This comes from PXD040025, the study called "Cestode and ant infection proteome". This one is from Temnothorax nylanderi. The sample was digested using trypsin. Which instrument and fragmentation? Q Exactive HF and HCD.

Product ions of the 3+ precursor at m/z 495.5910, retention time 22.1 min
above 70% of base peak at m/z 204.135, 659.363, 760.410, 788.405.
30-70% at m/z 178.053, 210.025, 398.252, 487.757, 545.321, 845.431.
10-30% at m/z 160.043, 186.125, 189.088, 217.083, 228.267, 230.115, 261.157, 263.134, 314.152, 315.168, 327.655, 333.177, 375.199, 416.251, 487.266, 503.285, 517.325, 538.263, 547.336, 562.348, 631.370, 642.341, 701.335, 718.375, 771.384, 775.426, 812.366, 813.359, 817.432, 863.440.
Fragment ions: 416.251 is y4; 503.285 is y5 +S; 718.375 is y7 +TN; 263.134 is b4^2; 327.655 is b5^2 +E
Peptide candidates:
1. K(cam)MHAEITNSPTAK: very low
2. (cam)-KMHAEITNSPTAK: very low
3. KMH(cam)AEITNSPTAK: very low